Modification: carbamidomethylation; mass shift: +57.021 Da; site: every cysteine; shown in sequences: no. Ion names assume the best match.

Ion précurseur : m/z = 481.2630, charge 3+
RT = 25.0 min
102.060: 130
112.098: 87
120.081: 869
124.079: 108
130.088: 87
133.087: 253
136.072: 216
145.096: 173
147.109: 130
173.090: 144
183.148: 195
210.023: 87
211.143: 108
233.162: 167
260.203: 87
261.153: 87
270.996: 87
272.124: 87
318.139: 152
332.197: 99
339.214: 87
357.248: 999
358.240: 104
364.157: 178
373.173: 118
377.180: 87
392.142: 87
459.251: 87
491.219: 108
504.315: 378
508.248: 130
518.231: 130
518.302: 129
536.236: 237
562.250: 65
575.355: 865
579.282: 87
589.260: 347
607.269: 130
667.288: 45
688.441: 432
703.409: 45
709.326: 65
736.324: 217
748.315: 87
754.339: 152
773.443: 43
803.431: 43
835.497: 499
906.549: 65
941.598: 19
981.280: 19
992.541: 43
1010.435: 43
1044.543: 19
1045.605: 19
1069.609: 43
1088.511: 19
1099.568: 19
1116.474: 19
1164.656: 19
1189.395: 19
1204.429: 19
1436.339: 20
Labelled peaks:
immonium F 120.08
y1-NH3 130.09
a2 145.10
b2 173.09
int PI-CO 183.15
int PI 211.14
int AAE 272.12
int AFI 332.20
y3 357.25
b4 373.17
y4 504.32
b5-H2O 518.23
b5 536.24
y5 575.36
b6-H2O 589.26
b6 607.27
y6 688.44
b7-H2O 736.32
b7 754.34
y7 835.50
y8 906.55
y9 1069.61
Best hit: TAAEYAFIAFPIK
Confidence: very strong
Other possibilities: n/a
Modified residues: none
Theoretical neutral mass: 1440.7653 Da
Precursor error: +1.3 ppm
Intensity explained: 66%
Backbone bonds with an ion: 8 of 12
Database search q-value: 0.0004
Measured neutral mass: 1440.767 Da
Order not fixed by the main ion series: T1-A2, A3-E4, P11-K13

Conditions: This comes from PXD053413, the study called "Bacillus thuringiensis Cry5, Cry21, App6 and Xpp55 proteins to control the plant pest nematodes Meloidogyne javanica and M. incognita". The sample was taken from Bacillus thuringiensis. The study tested the toxicity of Bacillus thuringiensis crystal proteins (Cry5, Cry21, App6, Xpp55) against the root-knot nematodes Meloidogyne javanica and M. incognita, in vitro and in planta with wild Bt strains. A single proteomic run was acquired, probably to identify the crystal proteins of a Bt strain. Protease used: trypsin. Analysis was carried out on TripleTOF 6600.